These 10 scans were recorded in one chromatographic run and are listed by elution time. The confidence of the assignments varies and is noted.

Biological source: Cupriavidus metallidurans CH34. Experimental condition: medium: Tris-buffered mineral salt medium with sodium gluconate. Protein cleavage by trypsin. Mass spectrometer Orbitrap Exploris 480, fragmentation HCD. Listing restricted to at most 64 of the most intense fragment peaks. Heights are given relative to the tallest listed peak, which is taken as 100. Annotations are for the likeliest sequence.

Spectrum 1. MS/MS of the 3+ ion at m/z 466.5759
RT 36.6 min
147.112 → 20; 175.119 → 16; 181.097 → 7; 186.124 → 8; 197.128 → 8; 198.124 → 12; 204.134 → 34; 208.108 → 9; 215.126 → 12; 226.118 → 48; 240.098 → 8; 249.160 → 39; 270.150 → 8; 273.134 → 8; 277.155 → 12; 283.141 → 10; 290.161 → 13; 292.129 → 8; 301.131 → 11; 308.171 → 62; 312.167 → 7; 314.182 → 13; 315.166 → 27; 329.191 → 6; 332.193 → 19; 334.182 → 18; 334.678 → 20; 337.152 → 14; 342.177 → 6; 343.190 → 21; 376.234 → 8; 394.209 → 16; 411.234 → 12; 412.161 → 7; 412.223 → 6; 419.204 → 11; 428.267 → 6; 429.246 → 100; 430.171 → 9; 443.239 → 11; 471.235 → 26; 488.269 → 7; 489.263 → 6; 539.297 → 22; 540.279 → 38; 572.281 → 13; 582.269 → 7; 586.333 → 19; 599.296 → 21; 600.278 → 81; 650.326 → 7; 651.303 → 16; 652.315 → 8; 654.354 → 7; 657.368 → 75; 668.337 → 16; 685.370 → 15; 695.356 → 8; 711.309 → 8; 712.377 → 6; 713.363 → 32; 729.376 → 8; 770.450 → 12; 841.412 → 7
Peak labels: 147.11: y1, 204.13: y2, 332.19: y3, 429.25: y4, 215.13: y4 2+, 308.17: b3, 471.24: b4, 600.28: b5, 713.36: b6, 186.12: y2-H2O, 314.18: y3-H2O, 315.17: y3-NH3, 411.23: y4-H2O, 412.22: y4-NH3, 540.28: y5-NH3, 668.34: y6-NH3, 290.16: b3-H2O, 582.27: b5-H2O, 292.13: b5-NH3 2+, 695.36: b6-H2O, 443.24: a4, 572.28: a5, 685.37: a6, 198.12: internal-QP-CO, 226.12: internal-QP, 273.13: internal-HY-CO, 283.14: internal-PQG, 301.13: internal-HY, 430.17: internal-HYQ[Deamidated]
Proposed peptide: GLHYQ[Deamidated]IQQPQGK 98%
PTMs: deamidation on Q5
Formula: C62H96N18O19
Bonds covered: 8 of 11
Protein's organism: Cupriavidus metallidurans
Precursor neutral mass: 1396.706 Da

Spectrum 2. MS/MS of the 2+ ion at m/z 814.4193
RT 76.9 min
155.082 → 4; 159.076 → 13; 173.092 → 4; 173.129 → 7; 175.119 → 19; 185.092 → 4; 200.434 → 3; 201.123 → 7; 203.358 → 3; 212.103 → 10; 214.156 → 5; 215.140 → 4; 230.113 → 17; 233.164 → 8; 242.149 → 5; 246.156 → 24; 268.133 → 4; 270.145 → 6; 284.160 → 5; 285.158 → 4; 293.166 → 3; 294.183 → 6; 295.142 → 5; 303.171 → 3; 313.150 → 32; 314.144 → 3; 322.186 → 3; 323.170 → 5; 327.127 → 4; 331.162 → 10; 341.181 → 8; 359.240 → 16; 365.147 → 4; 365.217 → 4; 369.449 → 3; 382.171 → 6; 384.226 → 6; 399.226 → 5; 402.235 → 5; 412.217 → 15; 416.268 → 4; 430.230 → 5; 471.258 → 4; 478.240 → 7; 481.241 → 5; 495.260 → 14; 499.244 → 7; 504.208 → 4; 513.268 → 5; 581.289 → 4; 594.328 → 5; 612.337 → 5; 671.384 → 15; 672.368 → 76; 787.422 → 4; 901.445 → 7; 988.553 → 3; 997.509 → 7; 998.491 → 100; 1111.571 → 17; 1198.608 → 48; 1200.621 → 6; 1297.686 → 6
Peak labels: 175.12: y1, 246.16: y2, 359.24: y3, 672.37: y6, 901.45: y8, 998.49: y9, 1111.57: y10, 1198.61: y11, 1297.69: y12, 159.08: b2, 230.11: b3, 331.16: b4, 430.23: b5, 212.10: b3-H2O, 313.15: b4-H2O, 412.22: b5-H2O, 612.34: b7-H2O, 402.24: a5, 155.08: internal-AT-H2O, 173.09: internal-AT, 173.13: internal-TV-CO, 201.12: internal-TV, 327.13: internal-PND
Proposed peptide: TGATVSLPNDPTN[Deamidated]LAR 90%; else TGATVSLPN[Deamidated]DPTNLAR 10%
Too few site-determining ions to place the modification firmly.
PTMs: deamidation on N13
Formula: C68H114N20O26
Bonds covered: 11 of 15
Protein's organism: Cupriavidus metallidurans
Precursor neutral mass: 1626.824 Da

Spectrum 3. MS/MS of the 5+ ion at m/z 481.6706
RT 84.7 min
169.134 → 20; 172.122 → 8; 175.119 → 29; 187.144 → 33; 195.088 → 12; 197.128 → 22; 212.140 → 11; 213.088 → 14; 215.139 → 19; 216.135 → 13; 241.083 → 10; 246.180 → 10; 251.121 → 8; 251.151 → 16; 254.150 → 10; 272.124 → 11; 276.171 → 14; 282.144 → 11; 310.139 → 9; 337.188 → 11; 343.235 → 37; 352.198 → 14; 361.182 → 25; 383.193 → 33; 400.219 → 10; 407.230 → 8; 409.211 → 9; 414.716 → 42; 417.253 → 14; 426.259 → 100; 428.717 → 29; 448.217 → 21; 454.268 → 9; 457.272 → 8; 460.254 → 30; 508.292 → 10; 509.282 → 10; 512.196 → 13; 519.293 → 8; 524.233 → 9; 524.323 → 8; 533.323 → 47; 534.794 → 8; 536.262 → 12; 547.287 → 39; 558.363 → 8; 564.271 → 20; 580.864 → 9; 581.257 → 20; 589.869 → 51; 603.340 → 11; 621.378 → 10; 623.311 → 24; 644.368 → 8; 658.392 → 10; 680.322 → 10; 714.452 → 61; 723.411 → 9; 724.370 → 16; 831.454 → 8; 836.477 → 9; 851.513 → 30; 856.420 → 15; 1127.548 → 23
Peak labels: 246.18: y2, 343.24: y3, 172.12: y3 2+, 558.36: y5, 714.45: y7, 851.51: y8, 426.26: y8 2+, 533.32: y10 2+, 589.87: y11 2+, 276.17: b2, 448.22: b4, 547.29: b5, 856.42: b8, 428.72: b8 2+, 1127.55: b11, 564.27: b11 2+, 417.25: y8-H2O 2+, 524.32: y10-H2O 2+, 580.86: y11-H2O 2+, 519.29: a5, 169.13: internal-VP-CO, 187.14: internal-LT-CO, 195.09: internal-HG, 197.13: internal-VP, 213.09: internal-T[Dehydrated]E, 215.14: internal-LT, 216.14: internal-SK, 251.15: internal-LH, 272.12: internal-GDV, 310.14: internal-PT[Dehydrated]E, 352.20: internal-TLH, 400.22: internal-KGDV, 409.21: internal-VPT[Dehydrated]E, 524.23: internal-PT[Dehydrated]EVD, 581.26: internal-PT[Dehydrated]EVDG
Proposed peptide: FKGDVPT[Dehydrated]EVDGVLTLHGVSKPVK 60%; else FKGDVPTE[Dehydrated]VDGVLTLHGVSKPVK 20%; else FKGDVPTEVD[Dehydrated]GVLTLHGVSKPVK 5%
Too few site-determining ions to place the modification firmly.
Protein's organism: Cupriavidus metallidurans
Precursor neutral mass: 2403.317 Da

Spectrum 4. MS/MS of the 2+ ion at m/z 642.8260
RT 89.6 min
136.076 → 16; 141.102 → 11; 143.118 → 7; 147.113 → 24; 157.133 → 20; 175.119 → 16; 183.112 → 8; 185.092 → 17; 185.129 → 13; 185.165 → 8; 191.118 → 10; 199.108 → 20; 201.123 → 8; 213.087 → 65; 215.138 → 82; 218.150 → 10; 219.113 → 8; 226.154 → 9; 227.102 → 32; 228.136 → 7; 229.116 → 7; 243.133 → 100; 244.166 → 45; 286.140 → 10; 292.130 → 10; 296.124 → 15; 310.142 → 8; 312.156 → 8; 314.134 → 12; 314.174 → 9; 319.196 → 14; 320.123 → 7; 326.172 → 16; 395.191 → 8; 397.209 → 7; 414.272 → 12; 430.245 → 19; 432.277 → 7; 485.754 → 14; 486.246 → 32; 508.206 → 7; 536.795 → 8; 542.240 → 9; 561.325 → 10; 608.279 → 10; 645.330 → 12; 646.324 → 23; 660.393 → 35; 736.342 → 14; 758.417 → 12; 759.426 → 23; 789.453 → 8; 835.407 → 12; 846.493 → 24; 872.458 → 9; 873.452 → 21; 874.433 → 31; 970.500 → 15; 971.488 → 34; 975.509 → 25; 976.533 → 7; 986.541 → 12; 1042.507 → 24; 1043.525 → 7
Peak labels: 147.11: y1, 244.17: y2, 430.25: y3, 646.32: y5, 874.43: y7, 971.49: y8, 486.25: y8 2+, 1042.51: y9, 243.13: b2, 314.17: b3, 226.15: y2-H2O, 215.14: a2, 326.17: internal-PDL, 397.21: internal-APDL
Proposed peptide: LEAPDLSQ[Deamidated]WPK 85%; else something else 15%
PTMs: deamidation on Q8
Formula: C59H89N13O19
Bonds covered: 7 of 10
Protein's organism: Cupriavidus metallidurans
Precursor neutral mass: 1283.637 Da

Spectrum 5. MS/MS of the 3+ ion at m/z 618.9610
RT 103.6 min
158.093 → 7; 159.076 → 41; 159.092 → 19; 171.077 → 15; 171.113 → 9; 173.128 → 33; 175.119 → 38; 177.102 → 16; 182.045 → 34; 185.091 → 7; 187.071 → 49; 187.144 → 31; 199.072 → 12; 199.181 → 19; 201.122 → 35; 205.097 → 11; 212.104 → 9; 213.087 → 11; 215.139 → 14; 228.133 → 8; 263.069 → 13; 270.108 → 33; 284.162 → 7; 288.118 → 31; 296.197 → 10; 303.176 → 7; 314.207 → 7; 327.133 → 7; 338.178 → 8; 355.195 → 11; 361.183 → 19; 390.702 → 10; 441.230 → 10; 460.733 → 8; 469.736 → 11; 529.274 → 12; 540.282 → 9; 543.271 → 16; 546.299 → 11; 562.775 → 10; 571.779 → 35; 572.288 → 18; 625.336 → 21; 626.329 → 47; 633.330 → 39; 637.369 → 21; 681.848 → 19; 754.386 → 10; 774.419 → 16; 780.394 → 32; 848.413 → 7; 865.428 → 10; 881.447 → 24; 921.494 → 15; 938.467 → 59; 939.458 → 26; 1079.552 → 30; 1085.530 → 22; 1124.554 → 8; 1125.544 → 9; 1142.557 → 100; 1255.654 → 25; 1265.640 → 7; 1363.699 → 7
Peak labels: 175.12: y1, 338.18: y2, 637.37: y5, 774.42: y6, 921.49: y7, 1079.55: y9, 540.28: y9 2+, 1265.64: y10, 633.33: y10 2+, 681.85: y11 2+, 263.07: b2, 158.09: y1-NH3, 199.07: b2-CH4SO, 159.09: imm W
Proposed peptide: DM[Oxidation]QTPWGTFHSVLYR picked at isotope +1 99%
PTMs: oxidation on M2
Formula: C84H120N22O24S
Bonds covered: 9 of 14
Protein's organism: Cupriavidus metallidurans
Precursor neutral mass: 1853.861 Da (M+1 peak)

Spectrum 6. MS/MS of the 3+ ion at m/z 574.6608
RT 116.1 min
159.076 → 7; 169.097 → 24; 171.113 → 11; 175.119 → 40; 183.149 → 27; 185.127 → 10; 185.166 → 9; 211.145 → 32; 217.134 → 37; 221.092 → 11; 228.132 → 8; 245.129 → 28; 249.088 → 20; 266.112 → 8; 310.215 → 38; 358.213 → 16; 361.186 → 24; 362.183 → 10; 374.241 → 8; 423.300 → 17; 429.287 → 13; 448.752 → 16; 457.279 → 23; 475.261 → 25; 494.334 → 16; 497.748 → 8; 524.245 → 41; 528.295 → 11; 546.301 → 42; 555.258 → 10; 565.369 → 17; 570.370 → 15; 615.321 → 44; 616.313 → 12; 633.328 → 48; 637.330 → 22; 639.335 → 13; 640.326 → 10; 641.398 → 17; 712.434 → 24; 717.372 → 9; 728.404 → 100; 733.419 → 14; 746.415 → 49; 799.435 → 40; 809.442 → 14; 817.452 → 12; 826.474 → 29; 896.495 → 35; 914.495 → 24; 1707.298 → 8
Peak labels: no assignments
Proposed peptide: no reliable match
Precursor neutral mass: 1720.961 Da

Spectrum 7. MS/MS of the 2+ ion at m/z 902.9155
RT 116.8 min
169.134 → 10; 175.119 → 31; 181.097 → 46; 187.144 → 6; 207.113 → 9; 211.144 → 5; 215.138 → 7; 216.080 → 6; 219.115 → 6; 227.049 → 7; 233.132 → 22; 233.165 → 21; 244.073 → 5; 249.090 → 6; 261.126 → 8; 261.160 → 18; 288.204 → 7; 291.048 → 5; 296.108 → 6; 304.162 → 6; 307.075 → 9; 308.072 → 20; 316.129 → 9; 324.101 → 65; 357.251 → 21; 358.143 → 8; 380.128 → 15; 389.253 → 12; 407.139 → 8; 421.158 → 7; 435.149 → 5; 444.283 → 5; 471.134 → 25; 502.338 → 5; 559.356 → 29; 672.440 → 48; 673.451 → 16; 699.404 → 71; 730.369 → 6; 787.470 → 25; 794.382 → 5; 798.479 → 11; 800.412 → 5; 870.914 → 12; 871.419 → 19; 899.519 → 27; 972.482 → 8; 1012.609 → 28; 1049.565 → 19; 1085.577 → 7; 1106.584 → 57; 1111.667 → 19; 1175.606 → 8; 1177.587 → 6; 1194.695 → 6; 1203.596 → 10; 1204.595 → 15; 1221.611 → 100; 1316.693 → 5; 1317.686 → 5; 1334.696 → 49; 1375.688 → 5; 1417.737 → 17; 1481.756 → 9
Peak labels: 175.12: y1, 288.20: y2, 389.25: y3, 502.34: y4, 559.36: y5, 672.44: y6, 787.47: y7, 1049.57: y9, 1106.58: y10, 1221.61: y11, 1334.70: y12, 324.10: b2, 471.13: b3, 1203.60: y11-H2O, 1204.60: y11-NH3, 1316.69: y12-H2O, 1417.74: y13-CH4SO, 407.14: b3-CH4SO, 296.11: a2, 870.91: prec-CH4SO 2+, 187.14: internal-LT-CO, 215.14: internal-LT, 233.13: internal-M[Oxidation]L-CO, 261.13: internal-M[Oxidation]L, 308.07: internal-C[Carbamidomethyl]M[Oxidation], 421.16: internal-C[Carbamidomethyl]M[Oxidation]L, 435.15: internal-N[Deamidated]GFD, 871.42: prec-CH4SO 2+ 13C, 1317.69: y12-H2O 13C
Proposed peptide: YC[Carbamidomethyl]M[Oxidation]LN[Deamidated]GFDDIGLTLR 99%
PTMs: carbamidomethylation on C2, oxidation on M3 and deamidation on N5
Formula: C78H121N19O26S2
Bonds covered: 12 of 14
Protein's organism: Cupriavidus metallidurans
Precursor neutral mass: 1803.816 Da

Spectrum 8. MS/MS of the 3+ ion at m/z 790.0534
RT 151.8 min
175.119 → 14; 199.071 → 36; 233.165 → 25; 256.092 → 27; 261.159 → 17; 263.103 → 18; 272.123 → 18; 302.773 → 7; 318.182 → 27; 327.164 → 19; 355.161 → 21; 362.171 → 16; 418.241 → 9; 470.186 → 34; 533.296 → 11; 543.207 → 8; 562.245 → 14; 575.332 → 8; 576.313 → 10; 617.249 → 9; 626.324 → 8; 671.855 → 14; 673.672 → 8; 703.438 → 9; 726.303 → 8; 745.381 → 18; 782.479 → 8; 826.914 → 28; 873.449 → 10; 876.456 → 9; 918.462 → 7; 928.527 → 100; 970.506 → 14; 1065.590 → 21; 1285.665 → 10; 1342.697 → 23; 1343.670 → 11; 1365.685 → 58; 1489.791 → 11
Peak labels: 175.12: y1, 928.53: y8, 1065.59: y9, 533.30: y9 2+, 1285.67: y11, 1342.70: y12, 671.86: y12 2+, 745.38: y13 2+, 826.91: y14 2+, 876.46: y15 2+, 199.07: b2, 256.09: b3, 355.16: b4, 470.19: b5, 617.25: b6, 327.16: a4, 263.10: internal-DF, 272.12: internal-GVD, 362.17: internal-VDF
Proposed peptide: SQ[Ammonia-loss]GVDFVYFGGYHPEMGLLLR 75%; else something else 25%
Precursor neutral mass: 2367.138 Da

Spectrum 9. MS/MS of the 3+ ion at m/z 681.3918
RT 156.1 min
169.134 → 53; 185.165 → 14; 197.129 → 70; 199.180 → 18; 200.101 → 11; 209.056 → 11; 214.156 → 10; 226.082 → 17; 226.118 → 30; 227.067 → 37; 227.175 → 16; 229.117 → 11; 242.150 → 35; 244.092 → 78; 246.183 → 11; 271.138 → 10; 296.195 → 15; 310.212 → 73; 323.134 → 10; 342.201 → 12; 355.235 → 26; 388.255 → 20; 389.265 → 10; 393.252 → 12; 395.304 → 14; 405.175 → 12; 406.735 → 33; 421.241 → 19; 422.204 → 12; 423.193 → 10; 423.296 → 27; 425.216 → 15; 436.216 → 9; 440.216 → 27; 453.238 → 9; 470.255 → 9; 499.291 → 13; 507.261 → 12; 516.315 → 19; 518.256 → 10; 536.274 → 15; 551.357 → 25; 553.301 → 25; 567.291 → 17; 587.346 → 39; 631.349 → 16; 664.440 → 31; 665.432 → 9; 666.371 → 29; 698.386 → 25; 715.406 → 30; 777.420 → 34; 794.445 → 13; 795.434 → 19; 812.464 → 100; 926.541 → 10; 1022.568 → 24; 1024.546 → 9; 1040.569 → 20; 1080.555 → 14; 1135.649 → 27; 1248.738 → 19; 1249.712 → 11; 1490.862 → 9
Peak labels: 246.18: y2, 388.26: y4, 516.32: y5, 587.35: y6, 715.41: y7, 812.46: y8, 406.74: y8 2+, 1022.57: y10, 1135.65: y11, 1248.74: y12, 244.09: b2, 440.22: b4, 553.30: b5, 666.37: b6, 794.45: b7, 499.29: y5-NH3, 698.39: y7-NH3, 795.43: y8-NH3, 226.08: b2-H2O, 227.07: b2-NH3, 323.13: b3-H2O, 422.20: b4-H2O, 423.19: b4-NH3, 536.27: b5-NH3, 777.42: b7-NH3, 169.13: internal-PV-CO, 197.13: internal-PV, 199.18: internal-IL-CO, 214.16: internal-LQ-CO, 226.12: internal-QP, 227.18: internal-IL, 242.15: internal-LQ, 310.21: internal-PVI, 355.24: internal-ILQ, 423.30: internal-PVIL, 425.22: internal-PQAQ, 551.36: internal-PVILQ, 567.29: internal-PQAQAA, 664.44: internal-PVILQL
Proposed peptide: DQPVILQLLD[Dehydrated]LPQAQAAVK 85%; else something else 15%
PTMs: dehydration on D10
Formula: C93H156N24O27
Bonds covered: 13 of 18
Protein's organism: Cupriavidus metallidurans
Precursor neutral mass: 2041.154 Da

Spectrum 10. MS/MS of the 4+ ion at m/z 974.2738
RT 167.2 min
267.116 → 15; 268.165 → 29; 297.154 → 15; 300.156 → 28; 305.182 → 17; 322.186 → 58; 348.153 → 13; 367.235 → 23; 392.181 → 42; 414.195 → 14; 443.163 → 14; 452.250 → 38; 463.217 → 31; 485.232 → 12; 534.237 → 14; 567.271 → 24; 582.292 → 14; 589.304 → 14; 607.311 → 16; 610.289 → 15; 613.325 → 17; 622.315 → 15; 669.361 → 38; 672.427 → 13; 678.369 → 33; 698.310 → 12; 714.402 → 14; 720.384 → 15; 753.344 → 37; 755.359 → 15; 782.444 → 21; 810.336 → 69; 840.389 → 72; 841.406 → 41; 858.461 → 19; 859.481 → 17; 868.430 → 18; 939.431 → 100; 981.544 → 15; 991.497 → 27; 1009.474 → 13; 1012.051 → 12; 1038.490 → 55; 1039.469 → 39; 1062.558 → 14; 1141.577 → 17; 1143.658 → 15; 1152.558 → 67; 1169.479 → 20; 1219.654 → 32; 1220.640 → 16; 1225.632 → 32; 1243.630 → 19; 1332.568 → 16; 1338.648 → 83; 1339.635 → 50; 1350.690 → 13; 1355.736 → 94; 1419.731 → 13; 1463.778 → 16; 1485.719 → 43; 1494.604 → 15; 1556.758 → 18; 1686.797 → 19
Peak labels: 672.43: y6, 1143.66: y10, 1355.74: y12, 678.37: y12 2+, 607.31: b6, 720.38: b7, 669.36: y12-H2O 2+, 1012.05: y19-NH3 2+, 589.30: b6-H2O
Proposed peptide: SSAITFIAPDIAEN[Deamidated]GAVVPVAVTSNIPDTEQIAILVEK 45%; else SSAITFIAPDIAENGAVVPVAVTSNIPDTEQIAILVEK picked at isotope +1 10%; else something else 45%
Deamidation and a 13C precursor both add about 1 Da.
Precursor neutral mass: 3893.066 Da